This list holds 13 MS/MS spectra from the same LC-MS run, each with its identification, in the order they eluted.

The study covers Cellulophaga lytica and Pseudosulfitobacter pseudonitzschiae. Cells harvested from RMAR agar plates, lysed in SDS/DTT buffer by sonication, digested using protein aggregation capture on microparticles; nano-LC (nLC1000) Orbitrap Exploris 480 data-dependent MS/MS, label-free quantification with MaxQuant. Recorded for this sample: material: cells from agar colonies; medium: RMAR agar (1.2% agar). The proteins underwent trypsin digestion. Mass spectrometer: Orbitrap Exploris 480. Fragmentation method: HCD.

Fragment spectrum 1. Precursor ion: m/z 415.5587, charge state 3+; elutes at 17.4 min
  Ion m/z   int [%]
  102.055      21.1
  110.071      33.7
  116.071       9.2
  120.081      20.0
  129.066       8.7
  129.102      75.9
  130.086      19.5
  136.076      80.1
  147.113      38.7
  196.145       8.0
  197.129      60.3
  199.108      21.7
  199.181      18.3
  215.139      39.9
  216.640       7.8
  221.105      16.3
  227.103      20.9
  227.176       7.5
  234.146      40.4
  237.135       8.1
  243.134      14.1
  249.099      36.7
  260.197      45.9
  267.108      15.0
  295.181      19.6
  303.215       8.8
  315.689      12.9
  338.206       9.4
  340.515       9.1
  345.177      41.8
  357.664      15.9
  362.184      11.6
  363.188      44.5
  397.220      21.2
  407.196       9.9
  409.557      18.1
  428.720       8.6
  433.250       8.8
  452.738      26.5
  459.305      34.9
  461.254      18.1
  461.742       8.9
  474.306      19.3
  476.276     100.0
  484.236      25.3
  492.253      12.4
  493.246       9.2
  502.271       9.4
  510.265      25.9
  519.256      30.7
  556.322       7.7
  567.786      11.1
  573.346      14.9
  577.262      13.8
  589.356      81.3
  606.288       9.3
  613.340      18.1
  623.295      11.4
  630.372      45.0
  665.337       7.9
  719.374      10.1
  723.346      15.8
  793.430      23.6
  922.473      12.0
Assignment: EHLNFKTDLK
Certainty: very high, 99%
Mods: none | Molecular formula: C56H89N15O17 | Calculated monoisotopic mass: 1243.6561 Da | Bond coverage: 5 of 9
Interpreted peaks:
147.11,y1
260.20,y2
476.28,y4
433.25,y7^2
267.11,b2
493.25,b8^2
129.10,y1-H2O
130.09,y1-NH3
249.10,b2-H2O
362.18,b3-H2O
623.30,b5-H2O
484.24,b8-H2O^2
102.06,a1
409.56,precursor-H2O^3
345.18,internal KTD
110.07,immonium H
120.08,immonium F
Probable co-eluting peptide: QLVHFDKADPEYGNGVRK (5+, m/z 415.42): y2 303.22, y4 459.31, y5 573.35, y6 630.37, y7 793.43, y8 922.47

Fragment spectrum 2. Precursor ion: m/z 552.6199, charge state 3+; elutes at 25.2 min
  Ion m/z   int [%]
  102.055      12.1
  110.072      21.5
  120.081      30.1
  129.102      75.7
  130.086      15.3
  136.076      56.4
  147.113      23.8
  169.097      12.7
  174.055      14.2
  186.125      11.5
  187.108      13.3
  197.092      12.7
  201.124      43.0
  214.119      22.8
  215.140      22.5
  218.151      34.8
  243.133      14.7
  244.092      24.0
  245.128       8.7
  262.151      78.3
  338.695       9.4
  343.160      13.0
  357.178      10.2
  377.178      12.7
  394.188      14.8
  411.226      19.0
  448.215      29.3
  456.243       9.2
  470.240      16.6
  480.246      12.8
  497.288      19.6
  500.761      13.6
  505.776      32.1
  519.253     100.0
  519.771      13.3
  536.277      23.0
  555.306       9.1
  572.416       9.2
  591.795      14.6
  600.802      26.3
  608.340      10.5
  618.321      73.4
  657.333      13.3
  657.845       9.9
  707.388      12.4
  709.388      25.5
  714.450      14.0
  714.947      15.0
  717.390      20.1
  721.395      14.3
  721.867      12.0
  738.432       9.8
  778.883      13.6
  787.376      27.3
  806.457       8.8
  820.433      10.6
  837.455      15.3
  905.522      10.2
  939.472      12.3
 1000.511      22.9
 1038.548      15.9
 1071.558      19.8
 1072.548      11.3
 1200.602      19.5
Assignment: VNEIEAYQTKFDAK
Certainty: high, 90%
Mods: none | Molecular formula: C74H114N18O25 | Calculated monoisotopic mass: 1654.8203 Da | Bond coverage: 12 of 13
Interpreted peaks:
147.11,y1
218.15,y2
480.25,y4
608.34,y5
709.39,y6
837.46,y7
1000.51,y8
500.76,y8^2
1071.56,y9
536.28,y9^2
1200.60,y10
600.80,y10^2
657.33,y11^2
721.87,y12^2
778.88,y13^2
214.12,b2
343.16,b3
456.24,b4
129.10,y1-H2O
130.09,y1-NH3
201.12,y2-NH3
820.43,y7-NH3
591.80,y10-H2O^2
197.09,b2-NH3
186.13,a2
357.18,internal NEI
102.06,immonium E
120.08,immonium F
136.08,immonium Y

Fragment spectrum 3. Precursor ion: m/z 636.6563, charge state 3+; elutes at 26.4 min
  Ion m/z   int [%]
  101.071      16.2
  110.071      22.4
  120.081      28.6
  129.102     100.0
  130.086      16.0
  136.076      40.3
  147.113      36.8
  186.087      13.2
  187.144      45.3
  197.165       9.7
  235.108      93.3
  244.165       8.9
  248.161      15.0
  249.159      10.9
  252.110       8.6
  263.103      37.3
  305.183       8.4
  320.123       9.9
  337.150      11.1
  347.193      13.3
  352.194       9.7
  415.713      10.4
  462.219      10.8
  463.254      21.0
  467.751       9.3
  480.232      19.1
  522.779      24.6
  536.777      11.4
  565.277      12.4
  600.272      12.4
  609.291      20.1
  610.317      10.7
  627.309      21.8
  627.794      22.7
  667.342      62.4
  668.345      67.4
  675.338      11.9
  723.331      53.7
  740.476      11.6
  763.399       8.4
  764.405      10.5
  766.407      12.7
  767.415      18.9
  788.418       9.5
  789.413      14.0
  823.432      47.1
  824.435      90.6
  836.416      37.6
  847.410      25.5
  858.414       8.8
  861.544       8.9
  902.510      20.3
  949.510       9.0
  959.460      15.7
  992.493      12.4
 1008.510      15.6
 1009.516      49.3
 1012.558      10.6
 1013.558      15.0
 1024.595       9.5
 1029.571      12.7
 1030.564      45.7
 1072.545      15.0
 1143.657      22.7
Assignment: TIHNKYSDIINFDAEK
Certainty: very high, 99%
Mods: none | Molecular formula: C85H130N22O28 | Calculated monoisotopic mass: 1906.9425 Da | Bond coverage: 9 of 15
Interpreted peaks:
147.11,y1
347.19,y3
462.22,y4
609.29,y5
723.33,y6
836.42,y7
949.51,y8
847.41,y14^2
565.28,y14^3
352.19,b3
959.46,b8
480.23,b8^2
1072.55,b9
536.78,b9^2
129.10,y1-H2O
130.09,y1-NH3
187.14,a2
110.07,immonium H
120.08,immonium F
136.08,immonium Y
Probable co-eluting peptide: DFGQGVGFGTSAK (2+, m/z 635.81): b2 263.10, y3 305.18, b3 320.12, y5 463.25, y6 610.32, y7 667.34, y8 766.41, y9 823.43, y11 1008.51

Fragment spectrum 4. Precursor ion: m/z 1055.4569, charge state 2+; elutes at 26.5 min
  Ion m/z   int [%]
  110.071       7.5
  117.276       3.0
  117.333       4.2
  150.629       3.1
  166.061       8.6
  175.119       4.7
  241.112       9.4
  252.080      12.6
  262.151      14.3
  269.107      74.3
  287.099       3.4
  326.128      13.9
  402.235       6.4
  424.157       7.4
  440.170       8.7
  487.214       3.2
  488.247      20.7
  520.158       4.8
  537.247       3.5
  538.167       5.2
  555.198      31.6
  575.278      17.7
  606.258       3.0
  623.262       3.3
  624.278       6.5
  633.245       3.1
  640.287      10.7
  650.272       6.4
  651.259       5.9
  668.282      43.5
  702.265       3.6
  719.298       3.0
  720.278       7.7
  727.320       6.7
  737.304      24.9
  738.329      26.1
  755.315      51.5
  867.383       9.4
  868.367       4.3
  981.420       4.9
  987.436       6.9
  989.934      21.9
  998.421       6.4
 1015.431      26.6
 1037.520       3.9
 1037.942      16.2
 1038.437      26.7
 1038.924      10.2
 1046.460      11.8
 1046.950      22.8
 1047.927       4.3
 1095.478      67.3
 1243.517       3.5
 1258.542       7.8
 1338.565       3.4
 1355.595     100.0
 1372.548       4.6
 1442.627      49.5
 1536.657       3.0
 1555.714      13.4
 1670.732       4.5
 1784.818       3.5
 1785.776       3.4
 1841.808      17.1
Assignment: MHGNDLSPYPMEYSPESR
Certainty: very high, 99%
Mods: none | Molecular formula: C90H132N24O31S2 | Calculated monoisotopic mass: 2108.8932 Da | Bond coverage: 15 of 17
Interpreted peaks:
175.12,y1
262.15,y2
488.25,y4
575.28,y5
867.38,y7
998.42,y8
1095.48,y9
1258.54,y10
1355.60,y11
1442.63,y12
1555.71,y13
1670.73,y14
1841.81,y16
989.93,y17^2
269.11,b2
326.13,b3
440.17,b4
555.20,b5
668.28,b6
755.32,b7
1015.43,b9
1243.52,b11
1338.57,y11-NH3
981.42,y17-NH3^2
538.17,b5-NH3
650.27,b6-H2O
651.26,b6-NH3
737.30,b7-H2O
241.11,a2
640.29,a6
727.32,a7
987.44,a9
1046.95,precursor-NH3^2
287.10,internal GND
424.16,internal MEY
110.07,immonium H

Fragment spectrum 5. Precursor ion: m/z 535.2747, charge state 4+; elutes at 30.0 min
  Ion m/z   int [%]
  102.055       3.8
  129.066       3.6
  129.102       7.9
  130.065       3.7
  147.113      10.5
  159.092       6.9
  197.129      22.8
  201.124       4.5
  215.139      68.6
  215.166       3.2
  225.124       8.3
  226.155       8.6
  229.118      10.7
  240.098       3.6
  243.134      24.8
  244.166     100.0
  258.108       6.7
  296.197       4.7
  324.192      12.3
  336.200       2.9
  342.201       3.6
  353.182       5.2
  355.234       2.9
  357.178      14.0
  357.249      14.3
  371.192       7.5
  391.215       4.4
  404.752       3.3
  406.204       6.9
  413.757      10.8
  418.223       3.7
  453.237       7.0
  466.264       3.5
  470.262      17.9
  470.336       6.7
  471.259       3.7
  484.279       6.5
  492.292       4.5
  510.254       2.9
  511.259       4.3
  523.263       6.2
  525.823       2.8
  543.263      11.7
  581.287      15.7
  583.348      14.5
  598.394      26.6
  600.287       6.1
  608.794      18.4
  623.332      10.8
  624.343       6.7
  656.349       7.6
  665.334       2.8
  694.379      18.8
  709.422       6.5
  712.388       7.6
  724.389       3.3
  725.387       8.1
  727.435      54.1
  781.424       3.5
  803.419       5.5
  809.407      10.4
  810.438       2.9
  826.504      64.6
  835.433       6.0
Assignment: VVHVGMWIGNNQFIHSSGR
Certainty: high, 90%
Mods: none | Molecular formula: C95H144N30O25S | Calculated monoisotopic mass: 2137.0640 Da | Bond coverage: 10 of 18
Interpreted peaks:
406.20,y4
543.26,y5
656.35,y6
803.42,y7
523.26,y9^2
608.79,y11^2
665.33,y12^2
336.20,b3
492.29,b5
623.33,b6
809.41,b7
600.29,y11-NH3^2
159.09,immonium W
Probable co-eluting peptide: EIVEQLIPK (2+, m/z 534.82): y1 147.11, b2 243.13, y2 244.17, b3 342.20, y3 357.25, y4 470.34, y5 598.39, b6 712.39, y6 727.44, y7 826.50

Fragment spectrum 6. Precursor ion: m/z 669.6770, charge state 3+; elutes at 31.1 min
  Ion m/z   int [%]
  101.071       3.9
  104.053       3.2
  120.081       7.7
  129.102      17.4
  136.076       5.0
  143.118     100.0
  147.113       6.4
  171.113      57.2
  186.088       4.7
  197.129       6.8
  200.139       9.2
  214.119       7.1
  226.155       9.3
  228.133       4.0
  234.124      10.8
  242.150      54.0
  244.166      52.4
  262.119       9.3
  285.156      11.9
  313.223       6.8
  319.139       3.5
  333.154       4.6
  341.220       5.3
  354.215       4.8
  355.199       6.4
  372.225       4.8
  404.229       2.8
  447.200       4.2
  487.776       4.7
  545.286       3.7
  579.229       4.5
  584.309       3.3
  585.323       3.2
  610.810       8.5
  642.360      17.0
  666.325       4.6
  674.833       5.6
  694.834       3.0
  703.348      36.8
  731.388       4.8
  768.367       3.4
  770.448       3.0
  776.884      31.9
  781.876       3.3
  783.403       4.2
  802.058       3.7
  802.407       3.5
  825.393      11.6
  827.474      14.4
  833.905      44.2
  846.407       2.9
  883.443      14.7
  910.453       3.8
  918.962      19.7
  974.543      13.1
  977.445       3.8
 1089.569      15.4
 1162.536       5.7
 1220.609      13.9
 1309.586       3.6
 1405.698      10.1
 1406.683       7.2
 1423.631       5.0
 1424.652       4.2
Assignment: GIAVNFGQMDFGKGNVQPK
Certainty: very high, 99%
Mods: none | Molecular formula: C89H139N25O26S | Calculated monoisotopic mass: 2006.0044 Da | Bond coverage: 15 of 18
Interpreted peaks:
147.11,y1
244.17,y2
372.23,y3
642.36,y6
770.45,y7
827.47,y8
974.54,y9
487.78,y9^2
1089.57,y10
545.29,y10^2
1220.61,y11
610.81,y11^2
674.83,y12^2
1405.70,y13
703.35,y13^2
776.88,y14^2
833.91,y15^2
883.44,y16^2
918.96,y17^2
171.11,b2
242.15,b3
341.22,b4
129.10,y1-H2O
226.16,y2-H2O
354.22,y3-H2O
355.20,y3-NH3
666.33,y12-NH3^2
694.83,y13-NH3^2
768.37,y14-NH3^2
825.39,y15-NH3^2
910.45,y17-NH3^2
1162.54,b11-H2O
143.12,a2
313.22,a4
186.09,internal GQ
200.14,internal VQ-CO
214.12,internal VN
228.13,internal VQ
234.12,internal NF-CO
262.12,internal NF
285.16,internal AVN
319.14,internal NFG
333.15,internal FGQ
447.20,internal NFGQ
101.07,immonium Q
104.05,immonium M
120.08,immonium F

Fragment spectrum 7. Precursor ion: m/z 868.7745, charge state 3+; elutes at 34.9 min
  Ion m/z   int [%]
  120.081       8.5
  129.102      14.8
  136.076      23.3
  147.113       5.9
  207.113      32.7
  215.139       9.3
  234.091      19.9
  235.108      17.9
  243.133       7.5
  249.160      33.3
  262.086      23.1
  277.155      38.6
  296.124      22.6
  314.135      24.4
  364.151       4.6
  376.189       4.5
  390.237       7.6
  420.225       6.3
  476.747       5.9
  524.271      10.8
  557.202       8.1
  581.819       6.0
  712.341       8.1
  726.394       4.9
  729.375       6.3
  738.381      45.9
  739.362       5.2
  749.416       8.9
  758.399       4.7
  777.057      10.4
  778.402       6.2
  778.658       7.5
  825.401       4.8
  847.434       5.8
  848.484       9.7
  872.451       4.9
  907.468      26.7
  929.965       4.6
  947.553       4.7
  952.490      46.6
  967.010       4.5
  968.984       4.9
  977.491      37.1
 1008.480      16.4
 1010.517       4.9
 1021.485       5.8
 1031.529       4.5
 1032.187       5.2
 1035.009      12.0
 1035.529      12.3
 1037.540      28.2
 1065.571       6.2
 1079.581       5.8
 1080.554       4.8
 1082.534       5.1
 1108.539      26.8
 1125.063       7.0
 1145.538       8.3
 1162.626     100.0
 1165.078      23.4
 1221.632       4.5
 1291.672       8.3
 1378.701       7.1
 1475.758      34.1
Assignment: ELIDNSGLDVQSAVQFQEAADKVK
Certainty: high, 90%
Mods: none | Molecular formula: C112H182N30O41 | Calculated monoisotopic mass: 2603.3079 Da | Bond coverage: 6 of 23
Interpreted peaks:
147.11,y1
1035.53,y9
967.01,y18^2
1010.52,y19^2
1125.06,y21^2
243.13,b2
129.10,y1-H2O
929.97,y17-NH3^2
825.40,b8-NH3
215.14,a2
120.08,immonium F

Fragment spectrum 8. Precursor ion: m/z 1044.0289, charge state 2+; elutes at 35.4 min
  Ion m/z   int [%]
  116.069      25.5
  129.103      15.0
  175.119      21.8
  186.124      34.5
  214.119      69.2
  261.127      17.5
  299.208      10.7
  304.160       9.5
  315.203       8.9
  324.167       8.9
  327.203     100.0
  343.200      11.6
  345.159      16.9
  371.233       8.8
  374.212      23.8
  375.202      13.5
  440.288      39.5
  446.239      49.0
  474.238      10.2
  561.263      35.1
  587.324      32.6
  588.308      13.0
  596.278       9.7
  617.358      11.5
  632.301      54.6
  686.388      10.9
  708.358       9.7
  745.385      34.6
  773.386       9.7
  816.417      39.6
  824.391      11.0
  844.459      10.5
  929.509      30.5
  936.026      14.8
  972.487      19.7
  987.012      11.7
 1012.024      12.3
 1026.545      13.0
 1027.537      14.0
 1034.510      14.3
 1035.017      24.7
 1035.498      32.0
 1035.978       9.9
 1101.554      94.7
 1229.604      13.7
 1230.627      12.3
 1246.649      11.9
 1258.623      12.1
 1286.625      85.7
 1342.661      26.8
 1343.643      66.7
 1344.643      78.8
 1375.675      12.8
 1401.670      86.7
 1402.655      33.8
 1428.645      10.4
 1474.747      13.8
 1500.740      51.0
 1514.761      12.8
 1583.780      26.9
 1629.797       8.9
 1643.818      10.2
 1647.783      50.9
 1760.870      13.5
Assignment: NVLIM[+15.9949]VDGQGDLALADAAER
Certainty: very high, 99%
Mods: oxidation on M5 | Molecular formula: C87H147N25O32S | Calculated monoisotopic mass: 2086.0365 Da | Bond coverage: 18 of 19
Interpreted peaks:
175.12,y1
304.16,y2
375.20,y3
446.24,y4
561.26,y5
632.30,y6
745.39,y7
816.42,y8
929.51,y9
1101.55,y11
1229.60,y12
1286.63,y13
1401.67,y14
1500.74,y15
1647.78,y16
824.39,y16^2
1760.87,y17
987.01,y19^2
214.12,b2
327.20,b3
440.29,b4
587.32,b5
686.39,b6
1342.66,b13
186.12,a2
299.21,a3
1012.02,precursor-CH4SO^2
1035.02,precursor-H2O^2
1035.50,precursor-NH3^2
261.13,internal IM[+15.9949]
374.21,internal LIM[+15.9949]

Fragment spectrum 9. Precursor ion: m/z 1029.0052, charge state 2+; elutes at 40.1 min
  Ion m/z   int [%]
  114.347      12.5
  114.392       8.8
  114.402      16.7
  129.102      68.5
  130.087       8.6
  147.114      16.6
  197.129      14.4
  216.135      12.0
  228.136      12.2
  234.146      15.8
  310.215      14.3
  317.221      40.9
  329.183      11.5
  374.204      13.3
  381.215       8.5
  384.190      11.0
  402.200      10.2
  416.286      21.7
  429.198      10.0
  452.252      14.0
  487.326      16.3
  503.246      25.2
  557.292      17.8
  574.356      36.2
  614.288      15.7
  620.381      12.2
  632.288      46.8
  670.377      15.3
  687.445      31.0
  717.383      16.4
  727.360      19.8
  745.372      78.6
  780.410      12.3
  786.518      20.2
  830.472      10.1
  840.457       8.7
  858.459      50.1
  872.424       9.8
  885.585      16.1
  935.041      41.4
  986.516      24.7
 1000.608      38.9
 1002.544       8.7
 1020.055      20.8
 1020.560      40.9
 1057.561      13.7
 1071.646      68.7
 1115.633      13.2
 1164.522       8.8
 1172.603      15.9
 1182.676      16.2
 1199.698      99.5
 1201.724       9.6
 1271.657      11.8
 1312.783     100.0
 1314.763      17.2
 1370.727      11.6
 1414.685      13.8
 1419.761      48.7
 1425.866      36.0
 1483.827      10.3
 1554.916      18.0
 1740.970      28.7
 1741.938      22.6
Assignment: VTNSIQHLEYSFADAFSK
Certainty: high, 90%
Mods: none | Molecular formula: C93H137N23O30 | Calculated monoisotopic mass: 2055.9902 Da | Bond coverage: 9 of 17
Interpreted peaks:
147.11,y1
234.15,y2
381.22,y3
452.25,y4
872.42,y8
1164.52,y10
1414.69,y12
402.20,b4
780.41,b7
129.10,y1-H2O
130.09,y1-NH3
216.14,y2-H2O
384.19,b4-H2O
374.20,a4

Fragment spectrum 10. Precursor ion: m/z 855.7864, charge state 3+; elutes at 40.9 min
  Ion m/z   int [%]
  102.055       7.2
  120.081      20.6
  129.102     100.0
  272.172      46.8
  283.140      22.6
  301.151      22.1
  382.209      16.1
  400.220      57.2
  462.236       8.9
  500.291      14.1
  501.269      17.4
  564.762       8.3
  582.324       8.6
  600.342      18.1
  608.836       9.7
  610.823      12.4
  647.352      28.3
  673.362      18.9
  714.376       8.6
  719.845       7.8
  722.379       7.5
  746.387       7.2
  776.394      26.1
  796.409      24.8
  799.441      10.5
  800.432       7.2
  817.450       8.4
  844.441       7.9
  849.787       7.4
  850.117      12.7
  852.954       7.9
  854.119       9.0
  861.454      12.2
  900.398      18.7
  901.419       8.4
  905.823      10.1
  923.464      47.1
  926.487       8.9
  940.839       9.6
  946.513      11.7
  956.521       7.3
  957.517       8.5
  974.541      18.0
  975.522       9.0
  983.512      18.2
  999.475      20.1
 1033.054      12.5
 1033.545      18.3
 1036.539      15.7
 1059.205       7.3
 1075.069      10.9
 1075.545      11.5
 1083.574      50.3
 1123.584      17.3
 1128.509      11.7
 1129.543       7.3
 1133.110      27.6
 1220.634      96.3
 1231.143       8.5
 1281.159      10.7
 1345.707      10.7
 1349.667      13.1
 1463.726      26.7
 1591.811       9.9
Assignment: DGKVTVNFIKNEPSLFEFVEPR
Certainty: very high, 99%
Mods: none | Molecular formula: C118H181N29O35 | Calculated monoisotopic mass: 2564.3275 Da | Bond coverage: 17 of 21
Interpreted peaks:
272.17,y2
500.29,y4
647.35,y5
776.39,y6
923.46,y7
462.24,y7^2
1036.54,y8
1123.58,y9
1220.63,y10
610.82,y10^2
1349.67,y11
1463.73,y12
1591.81,y13
796.41,y13^2
852.95,y14^2
926.49,y15^2
983.51,y16^2
1033.05,y17^2
1083.57,y18^2
1133.11,y19^2
301.15,b3
400.22,b4
501.27,b5
600.34,b6
714.38,b7
861.45,b8
974.54,b9
608.84,b11^2
1345.71,b12
673.36,b12^2
1033.55,b18^2
844.44,y14-NH3^2
1075.07,y18-NH3^2
283.14,b3-H2O
382.21,b4-H2O
582.32,b6-H2O
956.52,b9-H2O
957.52,b9-NH3
849.79,precursor-H2O^3
850.12,precursor-NH3^3
102.06,immonium E
120.08,immonium F

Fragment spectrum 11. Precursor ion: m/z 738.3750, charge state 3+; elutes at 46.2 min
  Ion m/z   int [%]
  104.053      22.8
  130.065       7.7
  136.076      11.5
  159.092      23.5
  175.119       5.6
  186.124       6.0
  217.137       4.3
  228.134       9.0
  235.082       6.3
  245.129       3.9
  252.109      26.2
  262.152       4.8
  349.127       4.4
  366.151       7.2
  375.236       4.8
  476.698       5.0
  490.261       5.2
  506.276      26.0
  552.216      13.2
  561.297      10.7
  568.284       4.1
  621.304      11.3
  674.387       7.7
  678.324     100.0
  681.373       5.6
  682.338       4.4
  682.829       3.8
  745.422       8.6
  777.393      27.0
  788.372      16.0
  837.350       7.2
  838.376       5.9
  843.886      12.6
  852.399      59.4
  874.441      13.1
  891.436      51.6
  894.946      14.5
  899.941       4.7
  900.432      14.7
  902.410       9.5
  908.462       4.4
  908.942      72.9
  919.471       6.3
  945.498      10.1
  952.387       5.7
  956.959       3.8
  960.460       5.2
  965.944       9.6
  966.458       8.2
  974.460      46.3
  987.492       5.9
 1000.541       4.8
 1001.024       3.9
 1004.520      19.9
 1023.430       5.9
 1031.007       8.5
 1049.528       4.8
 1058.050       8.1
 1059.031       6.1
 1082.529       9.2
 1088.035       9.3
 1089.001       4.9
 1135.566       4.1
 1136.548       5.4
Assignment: GSHFYLTLYWAEALANQTK
Certainty: high, 90%
Mods: none | Molecular formula: C104H149N25O29 | Calculated monoisotopic mass: 2212.0953 Da | Bond coverage: 7 of 18
Interpreted peaks:
490.26,y4
561.30,y5
674.39,y6
745.42,y7
945.50,y9
919.47,b8
1082.53,b9
788.37,b7-H2O
974.46,b17-H2O^2
136.08,immonium Y
159.09,immonium W
Probable co-eluting peptide: NHNGEWVDAIARPDQLMINVGDMLSR (4+, m/z 738.61): y1 175.12, b2 252.11, y2 262.15, b3 366.15, y3 375.24, y4 506.28, b5 552.22, y5 621.30, y6 678.32, y7 777.39, y8 891.44, b8 952.39, y9 1004.52, b9 1023.43, y10 1135.57

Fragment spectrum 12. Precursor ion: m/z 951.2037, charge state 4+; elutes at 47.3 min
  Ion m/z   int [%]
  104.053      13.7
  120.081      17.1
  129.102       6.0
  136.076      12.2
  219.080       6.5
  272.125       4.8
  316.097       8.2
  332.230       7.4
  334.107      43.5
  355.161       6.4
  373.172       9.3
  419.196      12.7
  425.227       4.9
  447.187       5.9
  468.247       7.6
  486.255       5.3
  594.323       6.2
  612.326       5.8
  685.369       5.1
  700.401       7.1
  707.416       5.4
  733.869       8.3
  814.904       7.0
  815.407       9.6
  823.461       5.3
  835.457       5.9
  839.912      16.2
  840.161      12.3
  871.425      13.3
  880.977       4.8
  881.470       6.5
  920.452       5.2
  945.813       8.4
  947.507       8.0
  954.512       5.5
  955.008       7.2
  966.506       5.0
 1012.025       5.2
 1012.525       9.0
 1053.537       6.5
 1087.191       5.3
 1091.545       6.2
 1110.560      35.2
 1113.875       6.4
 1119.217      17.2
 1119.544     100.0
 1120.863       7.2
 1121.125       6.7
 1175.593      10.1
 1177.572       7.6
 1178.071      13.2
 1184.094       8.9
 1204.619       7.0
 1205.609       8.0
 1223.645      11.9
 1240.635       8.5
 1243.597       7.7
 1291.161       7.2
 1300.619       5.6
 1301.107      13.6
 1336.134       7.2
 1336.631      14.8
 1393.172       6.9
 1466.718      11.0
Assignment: MSDLPPMVFLADMDSEDFDASLKGKNPSDVSTTLK
Certainty: high, 90%
Mods: none | Molecular formula: C164H261N39O58S3 | Calculated monoisotopic mass: 3800.7835 Da | Bond coverage: 11 of 34
Interpreted peaks:
947.51,y9
823.46,y16^2
880.98,y17^2
954.51,y18^2
1012.03,y19^2
1177.57,y22^2
1300.62,y24^2
1336.13,y25^2
1119.22,y31^3
219.08,b2
334.11,b3
447.19,b4
129.10,y1-H2O
316.10,b3-H2O
419.20,a4
425.23,internal PPMV
104.05,immonium M
120.08,immonium F
955.01,y18^2+i
1012.53,y19^2+i
1178.07,y22^2+i
1336.63,y25^2+i
Probable co-eluting peptide: GDVTLQGEKYLFNYLGSMQLFDGKK (3+, m/z 951.16): b3 272.13, y3 332.23, b4 373.17, b5 486.26, y5 594.32, y6 707.42, y8 966.51, y9 1053.54, b10 1091.55, y10 1110.56, b11 1204.62, y11 1223.65

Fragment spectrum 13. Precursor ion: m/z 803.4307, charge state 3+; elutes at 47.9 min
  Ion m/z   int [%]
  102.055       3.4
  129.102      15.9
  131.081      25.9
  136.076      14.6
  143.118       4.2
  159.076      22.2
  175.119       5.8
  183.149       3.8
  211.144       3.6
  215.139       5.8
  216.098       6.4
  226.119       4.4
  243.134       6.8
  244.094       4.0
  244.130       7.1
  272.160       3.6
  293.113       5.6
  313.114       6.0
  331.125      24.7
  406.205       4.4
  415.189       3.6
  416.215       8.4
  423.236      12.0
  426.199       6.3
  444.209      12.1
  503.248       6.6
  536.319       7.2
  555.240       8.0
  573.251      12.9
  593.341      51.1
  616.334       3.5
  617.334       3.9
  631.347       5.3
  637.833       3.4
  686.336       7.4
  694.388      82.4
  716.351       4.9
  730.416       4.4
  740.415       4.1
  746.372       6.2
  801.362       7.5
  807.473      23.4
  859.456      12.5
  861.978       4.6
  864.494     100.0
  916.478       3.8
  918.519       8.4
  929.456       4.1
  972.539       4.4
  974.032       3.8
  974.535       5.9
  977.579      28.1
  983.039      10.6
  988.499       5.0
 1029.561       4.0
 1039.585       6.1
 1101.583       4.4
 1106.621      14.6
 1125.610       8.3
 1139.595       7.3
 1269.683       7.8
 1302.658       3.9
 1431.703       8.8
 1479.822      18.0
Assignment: SAGDLELDKPLYELGITGIFTR
Certainty: very high, 99%
Mods: none | Molecular formula: C109H174N26O35 | Calculated monoisotopic mass: 2407.2635 Da | Bond coverage: 18 of 21
Interpreted peaks:
175.12,y1
423.24,y3
536.32,y4
593.34,y5
694.39,y6
807.47,y7
864.49,y8
977.58,y9
1106.62,y10
1269.68,y11
1479.82,y13
740.42,y13^2
861.98,y15^2
918.52,y16^2
983.04,y17^2
1039.59,y18^2
1125.61,y20^2
159.08,b2
216.10,b3
331.13,b4
444.21,b5
573.25,b6
686.34,b7
801.36,b8
929.46,b9
1139.60,b11
1302.66,b12
1431.70,b13
716.35,b13^2
406.21,y3-NH3
974.03,y17-H2O^2
313.11,b4-H2O
426.20,b5-H2O
555.24,b6-H2O
131.08,a2
416.22,a5
183.15,internal PL-CO
211.14,internal PL
215.14,internal IT
243.13,internal LE
244.09,internal AGD
244.13,internal DK
272.16,internal GIT
293.11,internal YE
503.25,internal PLYE
616.33,internal PLYEL
102.06,immonium E
136.08,immonium Y
974.54,y17-H2O^2+i